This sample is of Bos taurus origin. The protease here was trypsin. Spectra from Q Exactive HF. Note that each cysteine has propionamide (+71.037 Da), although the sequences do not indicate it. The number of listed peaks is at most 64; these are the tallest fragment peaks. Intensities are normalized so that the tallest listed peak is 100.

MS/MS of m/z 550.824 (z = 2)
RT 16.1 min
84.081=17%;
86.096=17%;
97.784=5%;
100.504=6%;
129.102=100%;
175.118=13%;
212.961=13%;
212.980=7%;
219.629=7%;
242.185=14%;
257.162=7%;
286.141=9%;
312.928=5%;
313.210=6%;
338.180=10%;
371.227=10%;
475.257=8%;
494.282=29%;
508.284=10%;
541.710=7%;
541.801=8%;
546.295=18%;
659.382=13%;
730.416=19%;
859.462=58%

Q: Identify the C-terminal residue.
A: It is arginine (R).

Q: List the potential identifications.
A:
1. IKEALAQATR (near certain, 99%)

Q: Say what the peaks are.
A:
mz,ion
859.462,y8
494.282,y9(2+)
730.416,y7
546.295,y5
84.081,K-NH3 immonium
86.096,L/I immonium
242.185,b2
175.118,y1
659.382,y6
371.227,b3
475.257,y4